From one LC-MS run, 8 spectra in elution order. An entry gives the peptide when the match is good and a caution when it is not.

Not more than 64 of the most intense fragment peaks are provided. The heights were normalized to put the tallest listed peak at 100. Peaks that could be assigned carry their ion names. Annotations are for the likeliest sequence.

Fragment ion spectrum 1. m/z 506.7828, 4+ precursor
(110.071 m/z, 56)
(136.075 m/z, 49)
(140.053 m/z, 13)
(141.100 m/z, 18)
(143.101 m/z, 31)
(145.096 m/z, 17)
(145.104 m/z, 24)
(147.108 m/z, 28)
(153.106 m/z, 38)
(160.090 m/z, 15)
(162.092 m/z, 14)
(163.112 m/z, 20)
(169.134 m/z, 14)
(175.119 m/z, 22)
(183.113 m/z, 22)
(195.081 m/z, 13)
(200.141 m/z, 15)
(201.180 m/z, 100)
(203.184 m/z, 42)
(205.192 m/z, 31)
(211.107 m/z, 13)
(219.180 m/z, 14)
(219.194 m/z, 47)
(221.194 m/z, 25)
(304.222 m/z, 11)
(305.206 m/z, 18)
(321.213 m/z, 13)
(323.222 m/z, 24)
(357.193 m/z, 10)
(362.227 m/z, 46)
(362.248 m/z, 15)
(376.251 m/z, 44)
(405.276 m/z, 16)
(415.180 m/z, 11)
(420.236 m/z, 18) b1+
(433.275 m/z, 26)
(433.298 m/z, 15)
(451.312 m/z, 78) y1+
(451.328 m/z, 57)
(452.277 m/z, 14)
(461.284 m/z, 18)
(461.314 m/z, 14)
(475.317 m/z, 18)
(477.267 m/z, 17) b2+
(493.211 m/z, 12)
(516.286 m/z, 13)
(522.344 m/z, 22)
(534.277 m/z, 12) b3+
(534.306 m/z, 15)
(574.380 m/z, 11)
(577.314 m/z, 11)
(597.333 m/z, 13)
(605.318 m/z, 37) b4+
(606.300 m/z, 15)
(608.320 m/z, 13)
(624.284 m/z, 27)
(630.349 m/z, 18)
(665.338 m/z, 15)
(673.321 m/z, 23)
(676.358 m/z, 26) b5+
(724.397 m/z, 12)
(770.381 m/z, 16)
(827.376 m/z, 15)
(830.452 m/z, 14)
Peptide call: (itraq8)-N(deam)GGAAATVAVNAGDVK(itraq8)
Probability: 25%

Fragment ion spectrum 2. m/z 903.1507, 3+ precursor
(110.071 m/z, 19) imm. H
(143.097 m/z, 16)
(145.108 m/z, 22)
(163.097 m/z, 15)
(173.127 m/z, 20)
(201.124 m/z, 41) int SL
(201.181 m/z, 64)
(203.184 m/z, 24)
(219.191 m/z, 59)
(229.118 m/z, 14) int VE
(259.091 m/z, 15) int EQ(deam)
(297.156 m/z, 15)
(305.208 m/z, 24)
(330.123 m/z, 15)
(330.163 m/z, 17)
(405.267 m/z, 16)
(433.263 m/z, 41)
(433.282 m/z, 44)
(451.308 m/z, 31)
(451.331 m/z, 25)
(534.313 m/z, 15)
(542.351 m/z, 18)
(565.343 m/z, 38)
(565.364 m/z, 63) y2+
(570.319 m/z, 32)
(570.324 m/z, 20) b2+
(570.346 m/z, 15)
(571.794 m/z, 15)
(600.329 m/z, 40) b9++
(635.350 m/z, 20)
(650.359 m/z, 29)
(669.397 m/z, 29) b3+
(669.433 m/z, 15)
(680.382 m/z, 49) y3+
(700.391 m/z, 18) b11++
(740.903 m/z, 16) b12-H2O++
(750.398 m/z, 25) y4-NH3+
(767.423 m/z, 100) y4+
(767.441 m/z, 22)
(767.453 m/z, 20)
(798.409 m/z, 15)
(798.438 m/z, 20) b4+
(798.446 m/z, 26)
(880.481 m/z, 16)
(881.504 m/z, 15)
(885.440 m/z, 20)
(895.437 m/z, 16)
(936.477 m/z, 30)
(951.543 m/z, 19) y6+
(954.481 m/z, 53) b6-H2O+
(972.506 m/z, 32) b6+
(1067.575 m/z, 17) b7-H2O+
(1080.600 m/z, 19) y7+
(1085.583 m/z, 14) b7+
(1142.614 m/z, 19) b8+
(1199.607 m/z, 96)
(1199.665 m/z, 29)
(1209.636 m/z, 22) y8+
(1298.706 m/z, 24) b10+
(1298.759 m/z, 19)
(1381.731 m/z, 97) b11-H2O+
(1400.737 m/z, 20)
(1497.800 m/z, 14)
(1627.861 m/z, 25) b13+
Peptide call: (itraq8)-QHVESSLGGVTVEQ(deam)AISN(deam)NK(itraq8)
Probability: 90%
Formula: C101[13C]14H191N31[15N]2O41 | Precursor error: +0.6 ppm | Species: Arachis hypogaea

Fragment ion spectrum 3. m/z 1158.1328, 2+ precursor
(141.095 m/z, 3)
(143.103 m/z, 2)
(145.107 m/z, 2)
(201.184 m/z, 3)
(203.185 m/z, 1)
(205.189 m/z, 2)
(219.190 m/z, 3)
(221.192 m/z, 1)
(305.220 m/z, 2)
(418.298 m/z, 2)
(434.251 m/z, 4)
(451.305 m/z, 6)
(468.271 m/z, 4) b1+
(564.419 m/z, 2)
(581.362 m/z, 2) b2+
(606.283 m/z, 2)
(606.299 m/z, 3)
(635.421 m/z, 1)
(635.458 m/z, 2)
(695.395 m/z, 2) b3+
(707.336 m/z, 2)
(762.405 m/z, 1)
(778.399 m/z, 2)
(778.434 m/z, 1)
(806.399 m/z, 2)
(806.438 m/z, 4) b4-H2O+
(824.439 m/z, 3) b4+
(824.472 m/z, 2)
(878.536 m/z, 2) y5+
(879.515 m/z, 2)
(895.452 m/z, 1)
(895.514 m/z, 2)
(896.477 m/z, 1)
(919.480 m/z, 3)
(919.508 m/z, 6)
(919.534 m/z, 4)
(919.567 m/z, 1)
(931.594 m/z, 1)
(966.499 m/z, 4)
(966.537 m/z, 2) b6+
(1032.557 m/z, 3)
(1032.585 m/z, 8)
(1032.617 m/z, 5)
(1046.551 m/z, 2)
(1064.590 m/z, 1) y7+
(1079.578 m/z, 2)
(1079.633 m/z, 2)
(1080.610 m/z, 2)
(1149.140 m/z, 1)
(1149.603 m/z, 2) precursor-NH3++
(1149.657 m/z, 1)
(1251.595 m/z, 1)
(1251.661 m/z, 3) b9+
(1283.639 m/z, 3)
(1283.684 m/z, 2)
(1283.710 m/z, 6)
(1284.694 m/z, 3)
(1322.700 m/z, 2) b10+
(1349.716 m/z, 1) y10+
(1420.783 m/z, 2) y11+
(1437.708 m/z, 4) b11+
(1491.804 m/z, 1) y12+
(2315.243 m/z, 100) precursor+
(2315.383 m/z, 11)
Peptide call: (itraq8)-YLNEAALGDAN(deam)QDAIK(itraq8)
Probability: 65%
Alternative assignments: (itraq8)-YLNEAALGDANQ(deam)DAIK(itraq8) [10%]
Same sequence; the site is what is uncertain.

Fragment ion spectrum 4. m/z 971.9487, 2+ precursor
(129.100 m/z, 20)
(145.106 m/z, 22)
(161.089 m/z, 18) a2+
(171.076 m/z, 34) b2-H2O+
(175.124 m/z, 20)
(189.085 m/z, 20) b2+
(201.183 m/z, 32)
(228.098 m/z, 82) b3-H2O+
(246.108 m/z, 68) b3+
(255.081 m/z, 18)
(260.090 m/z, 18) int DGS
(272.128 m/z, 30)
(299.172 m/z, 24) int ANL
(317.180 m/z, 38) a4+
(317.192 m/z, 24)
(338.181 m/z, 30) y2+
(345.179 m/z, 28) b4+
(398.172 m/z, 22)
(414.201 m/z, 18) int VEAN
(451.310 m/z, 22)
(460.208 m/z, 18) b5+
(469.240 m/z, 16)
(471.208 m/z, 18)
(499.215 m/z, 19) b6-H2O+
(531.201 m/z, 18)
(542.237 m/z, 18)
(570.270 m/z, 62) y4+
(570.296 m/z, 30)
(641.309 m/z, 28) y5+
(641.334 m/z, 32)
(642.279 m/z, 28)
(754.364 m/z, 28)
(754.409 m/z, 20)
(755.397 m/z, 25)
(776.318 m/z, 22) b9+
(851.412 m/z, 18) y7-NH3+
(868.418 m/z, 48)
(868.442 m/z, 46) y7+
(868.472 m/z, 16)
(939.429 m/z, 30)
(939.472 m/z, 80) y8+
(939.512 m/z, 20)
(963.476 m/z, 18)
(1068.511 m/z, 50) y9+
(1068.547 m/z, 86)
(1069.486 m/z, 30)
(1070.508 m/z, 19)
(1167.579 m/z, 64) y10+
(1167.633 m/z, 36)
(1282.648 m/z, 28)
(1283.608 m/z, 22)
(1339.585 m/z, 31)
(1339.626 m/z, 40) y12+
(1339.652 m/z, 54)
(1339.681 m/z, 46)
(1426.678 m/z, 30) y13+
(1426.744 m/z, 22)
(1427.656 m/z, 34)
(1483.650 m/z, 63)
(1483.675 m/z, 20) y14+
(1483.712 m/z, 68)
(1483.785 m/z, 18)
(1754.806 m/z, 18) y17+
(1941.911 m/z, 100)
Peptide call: STGVDGSGDVEANLATMYR
Probability: 99%
Formula: C79H127N23O32S | Precursor error: +4.6 ppm

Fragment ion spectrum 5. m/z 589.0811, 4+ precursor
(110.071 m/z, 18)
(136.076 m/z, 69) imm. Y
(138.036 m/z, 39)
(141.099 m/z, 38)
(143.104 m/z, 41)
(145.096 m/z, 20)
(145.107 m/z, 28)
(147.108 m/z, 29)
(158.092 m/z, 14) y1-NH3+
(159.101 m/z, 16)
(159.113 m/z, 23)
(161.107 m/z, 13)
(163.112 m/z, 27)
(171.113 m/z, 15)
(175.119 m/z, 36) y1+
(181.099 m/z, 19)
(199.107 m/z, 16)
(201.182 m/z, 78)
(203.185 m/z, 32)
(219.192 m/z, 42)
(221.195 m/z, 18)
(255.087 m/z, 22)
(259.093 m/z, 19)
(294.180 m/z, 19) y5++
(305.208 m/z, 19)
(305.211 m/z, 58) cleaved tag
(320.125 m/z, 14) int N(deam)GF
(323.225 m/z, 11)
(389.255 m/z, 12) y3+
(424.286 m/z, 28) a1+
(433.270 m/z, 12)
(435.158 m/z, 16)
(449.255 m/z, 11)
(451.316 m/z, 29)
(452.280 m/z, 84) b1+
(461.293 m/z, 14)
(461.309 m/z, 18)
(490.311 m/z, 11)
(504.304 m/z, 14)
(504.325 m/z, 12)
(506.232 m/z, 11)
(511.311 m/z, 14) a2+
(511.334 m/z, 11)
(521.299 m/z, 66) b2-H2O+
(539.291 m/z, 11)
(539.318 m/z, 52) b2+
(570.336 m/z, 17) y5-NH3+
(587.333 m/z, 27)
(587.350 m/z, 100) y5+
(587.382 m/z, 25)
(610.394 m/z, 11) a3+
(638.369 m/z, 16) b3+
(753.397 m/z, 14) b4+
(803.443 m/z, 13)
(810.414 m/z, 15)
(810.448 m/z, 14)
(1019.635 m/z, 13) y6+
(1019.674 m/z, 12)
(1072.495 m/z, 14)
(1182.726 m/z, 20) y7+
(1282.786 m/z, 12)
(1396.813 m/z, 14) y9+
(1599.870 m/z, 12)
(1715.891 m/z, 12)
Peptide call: (itraq8)-FSVN(deam)GFDVYK(itraq8)PTLTR
Probability: 90%
Formula: C95[13C]14H169N25[15N]2O30 | Precursor error: +0.6 ppm | Species: Arachis hypogaea

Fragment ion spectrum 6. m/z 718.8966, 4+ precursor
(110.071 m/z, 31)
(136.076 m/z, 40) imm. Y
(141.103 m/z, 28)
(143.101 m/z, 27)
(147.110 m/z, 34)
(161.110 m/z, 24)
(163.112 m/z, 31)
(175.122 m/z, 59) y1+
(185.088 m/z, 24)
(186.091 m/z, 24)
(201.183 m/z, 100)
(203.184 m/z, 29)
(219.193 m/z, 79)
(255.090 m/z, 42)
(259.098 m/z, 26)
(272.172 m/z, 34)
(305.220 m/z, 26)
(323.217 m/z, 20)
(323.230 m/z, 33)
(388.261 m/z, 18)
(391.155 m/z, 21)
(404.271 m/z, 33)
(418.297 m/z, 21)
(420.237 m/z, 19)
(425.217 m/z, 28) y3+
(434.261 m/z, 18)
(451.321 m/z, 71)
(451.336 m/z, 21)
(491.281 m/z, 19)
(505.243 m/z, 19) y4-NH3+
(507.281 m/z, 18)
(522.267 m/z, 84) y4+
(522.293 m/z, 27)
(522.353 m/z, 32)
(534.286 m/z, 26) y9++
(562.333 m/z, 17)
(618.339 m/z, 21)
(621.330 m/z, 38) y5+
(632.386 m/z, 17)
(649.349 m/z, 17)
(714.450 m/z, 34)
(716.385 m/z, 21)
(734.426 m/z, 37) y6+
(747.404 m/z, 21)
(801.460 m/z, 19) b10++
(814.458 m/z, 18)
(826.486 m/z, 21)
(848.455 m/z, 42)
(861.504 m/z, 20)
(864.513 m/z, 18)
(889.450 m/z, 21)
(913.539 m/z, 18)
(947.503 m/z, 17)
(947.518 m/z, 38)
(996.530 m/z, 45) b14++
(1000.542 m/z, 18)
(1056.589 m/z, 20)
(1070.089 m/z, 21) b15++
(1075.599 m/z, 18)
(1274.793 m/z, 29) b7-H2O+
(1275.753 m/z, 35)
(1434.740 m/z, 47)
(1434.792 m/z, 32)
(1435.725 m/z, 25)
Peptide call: (itraq8)-QLVASGK(itraq8)PDN(-nh3)FGGEFLVPSYR
Probability: 30%

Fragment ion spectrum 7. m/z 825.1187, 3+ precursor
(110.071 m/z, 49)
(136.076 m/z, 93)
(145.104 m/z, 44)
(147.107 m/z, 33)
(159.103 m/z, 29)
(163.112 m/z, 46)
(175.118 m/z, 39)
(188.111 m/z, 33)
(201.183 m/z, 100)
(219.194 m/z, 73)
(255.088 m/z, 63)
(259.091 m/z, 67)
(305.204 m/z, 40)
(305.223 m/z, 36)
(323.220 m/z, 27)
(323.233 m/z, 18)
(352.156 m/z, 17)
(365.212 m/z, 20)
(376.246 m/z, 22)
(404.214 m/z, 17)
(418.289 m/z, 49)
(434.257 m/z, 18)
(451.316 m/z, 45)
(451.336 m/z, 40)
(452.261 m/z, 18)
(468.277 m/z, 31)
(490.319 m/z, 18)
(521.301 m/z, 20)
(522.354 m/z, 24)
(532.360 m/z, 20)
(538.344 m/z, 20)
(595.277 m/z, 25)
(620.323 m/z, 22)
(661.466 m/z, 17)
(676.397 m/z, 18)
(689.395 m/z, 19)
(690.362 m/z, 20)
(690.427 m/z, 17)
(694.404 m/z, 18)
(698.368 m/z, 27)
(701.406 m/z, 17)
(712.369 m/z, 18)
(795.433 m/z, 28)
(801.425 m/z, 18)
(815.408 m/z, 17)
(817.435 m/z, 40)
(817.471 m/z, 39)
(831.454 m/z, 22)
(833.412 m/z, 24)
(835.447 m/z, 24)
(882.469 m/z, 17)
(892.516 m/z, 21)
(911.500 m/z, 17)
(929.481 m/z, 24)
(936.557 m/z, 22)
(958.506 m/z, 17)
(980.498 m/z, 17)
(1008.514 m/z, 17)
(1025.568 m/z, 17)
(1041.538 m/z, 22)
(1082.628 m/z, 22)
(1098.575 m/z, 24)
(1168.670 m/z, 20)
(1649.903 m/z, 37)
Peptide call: unknown

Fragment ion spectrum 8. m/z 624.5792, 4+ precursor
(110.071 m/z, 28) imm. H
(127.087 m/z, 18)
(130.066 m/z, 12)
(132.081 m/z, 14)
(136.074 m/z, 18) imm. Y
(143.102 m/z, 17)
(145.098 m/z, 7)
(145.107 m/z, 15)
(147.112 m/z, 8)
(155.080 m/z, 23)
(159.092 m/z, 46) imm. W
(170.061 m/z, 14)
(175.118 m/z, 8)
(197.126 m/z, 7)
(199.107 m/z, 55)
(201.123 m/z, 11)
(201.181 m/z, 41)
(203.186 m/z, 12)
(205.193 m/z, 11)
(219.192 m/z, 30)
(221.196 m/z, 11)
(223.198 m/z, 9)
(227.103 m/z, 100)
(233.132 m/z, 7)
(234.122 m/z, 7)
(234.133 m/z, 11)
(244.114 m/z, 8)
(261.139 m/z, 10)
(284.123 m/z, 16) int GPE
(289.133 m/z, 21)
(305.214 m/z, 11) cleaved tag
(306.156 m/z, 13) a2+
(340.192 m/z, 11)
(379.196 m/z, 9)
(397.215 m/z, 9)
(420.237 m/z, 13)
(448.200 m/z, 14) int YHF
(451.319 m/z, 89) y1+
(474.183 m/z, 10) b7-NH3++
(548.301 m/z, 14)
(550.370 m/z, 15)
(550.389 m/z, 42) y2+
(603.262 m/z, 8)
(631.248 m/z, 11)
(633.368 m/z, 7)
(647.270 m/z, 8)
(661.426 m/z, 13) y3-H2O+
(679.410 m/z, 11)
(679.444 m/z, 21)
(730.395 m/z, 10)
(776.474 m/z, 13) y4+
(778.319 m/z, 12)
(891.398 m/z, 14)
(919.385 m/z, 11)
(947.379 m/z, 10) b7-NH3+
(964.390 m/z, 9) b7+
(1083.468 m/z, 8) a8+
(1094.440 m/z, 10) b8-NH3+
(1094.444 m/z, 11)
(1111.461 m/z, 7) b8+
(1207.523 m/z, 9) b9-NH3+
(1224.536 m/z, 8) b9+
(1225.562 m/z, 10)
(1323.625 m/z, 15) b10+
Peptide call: WFDTNYHFIVPELGPEVK(itraq8)
Probability: 90%
Formula: C113[13C]7H171N26[15N]O31 | Precursor error: +1.5 ppm

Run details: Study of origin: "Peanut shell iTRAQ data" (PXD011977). Sample origin: Arachis hypogaea. Recorded for this sample: run type: fraction series; material: shell; extract: high-pH reversed-phase peptide fraction; itraq channels: mixed treatment conditions. Enzymatic digestion was performed using trypsin. For these measurements the instrument was TripleTOF 5600.